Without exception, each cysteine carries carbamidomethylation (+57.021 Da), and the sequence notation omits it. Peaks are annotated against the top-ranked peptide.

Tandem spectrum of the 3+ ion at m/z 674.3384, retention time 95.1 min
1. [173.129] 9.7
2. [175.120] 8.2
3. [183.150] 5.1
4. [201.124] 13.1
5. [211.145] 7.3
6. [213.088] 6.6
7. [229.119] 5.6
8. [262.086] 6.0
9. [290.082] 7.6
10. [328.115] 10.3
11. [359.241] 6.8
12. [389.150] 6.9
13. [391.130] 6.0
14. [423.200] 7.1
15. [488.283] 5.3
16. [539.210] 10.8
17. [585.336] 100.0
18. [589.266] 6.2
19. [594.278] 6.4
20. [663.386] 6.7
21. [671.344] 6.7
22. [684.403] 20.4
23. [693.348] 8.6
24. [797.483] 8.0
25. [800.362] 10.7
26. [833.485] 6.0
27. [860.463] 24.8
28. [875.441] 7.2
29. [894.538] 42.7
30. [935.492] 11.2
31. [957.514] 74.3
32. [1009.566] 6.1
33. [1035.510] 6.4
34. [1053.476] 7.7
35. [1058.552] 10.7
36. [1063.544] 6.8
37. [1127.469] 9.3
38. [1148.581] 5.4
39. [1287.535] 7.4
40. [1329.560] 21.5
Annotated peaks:
* 585.336 = y5
* 894.538 = y8
* 684.403 = y6
* 201.124 = b2
* 539.210 = PNPDD internal
* 800.362 = b7
* 328.115 = PDD internal
* 173.129 = a2
* 1127.469 = b10
* 175.120 = y1
* 797.483 = y7
* 211.145 = PL internal
* 389.150 = LCD internal
* 359.241 = y3
* 213.088 = DP internal
* 589.266 = b5
* 1009.566 = y9
* 488.283 = y4
* 183.150 = PL-CO internal
Call: SLLCDPNPDDPLVPEIAR
ID confidence: 0.99
Chemical formula: C87H141N23O30S | Monoisotopic mass: 2019.9935 Da | Intensity explained: 54% | From protein: E2 ubiquitin-conjugating enzyme (g.21448, A0A1B6H1S3) | Location: 108-125

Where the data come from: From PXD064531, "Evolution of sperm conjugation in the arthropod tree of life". Conditions of this sample: organism: Cuerna striata; material: spermatostyles (pooled from several males); extract: SDS-PAGE gel slice, in-gel tryptic digest; fraction: gel slice 4. The proteins were cleaved with trypsin. MS/MS acquired on Orbitrap Fusion Lumos.